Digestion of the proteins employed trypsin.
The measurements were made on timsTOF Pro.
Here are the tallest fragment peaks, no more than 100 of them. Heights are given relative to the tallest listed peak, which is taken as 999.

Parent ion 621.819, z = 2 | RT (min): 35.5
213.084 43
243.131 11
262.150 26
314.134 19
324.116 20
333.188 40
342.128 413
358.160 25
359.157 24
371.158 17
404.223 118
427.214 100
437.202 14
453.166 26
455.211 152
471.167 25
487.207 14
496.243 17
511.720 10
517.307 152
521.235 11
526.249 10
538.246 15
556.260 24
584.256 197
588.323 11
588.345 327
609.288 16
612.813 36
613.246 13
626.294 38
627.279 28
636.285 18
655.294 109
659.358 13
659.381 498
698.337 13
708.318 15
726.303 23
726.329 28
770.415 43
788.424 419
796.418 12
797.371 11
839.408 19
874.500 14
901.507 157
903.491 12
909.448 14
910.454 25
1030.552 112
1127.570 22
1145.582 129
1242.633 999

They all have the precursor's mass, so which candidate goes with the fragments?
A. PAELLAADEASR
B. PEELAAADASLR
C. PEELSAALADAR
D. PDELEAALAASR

Option D. For the b and y ions, the match counts are 4 for A, 2 for B, 3 for C and 18 for D.

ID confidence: 99%
Matched peaks: [(213.084, "b2"), (262.150, "y2"), (314.134, "a3"), (324.116, "b3-H2O"), (333.188, "y3"), (342.128, "b3"), (358.160, "int(DEL)"), (404.223, "y4"), (427.214, "a4"), (437.202, "b4-H2O"), (455.211, "b4"), (517.307, "y5"), (556.260, "a5"), (584.256, "b5"), (588.345, "y6"), (612.813, "precursor-H2O++"), (655.294, "b6"), (659.381, "y7"), (698.337, "a7"), (708.318, "b7-H2O"), (726.329, "b7"), (770.415, "y8-H2O"), (788.424, "y8"), (839.408, "b8"), (901.507, "y9"), (910.454, "b9"), (1030.552, "y10"), (1127.570, "y11-H2O"), (1145.582, "y11"), (1242.633, "precursor")]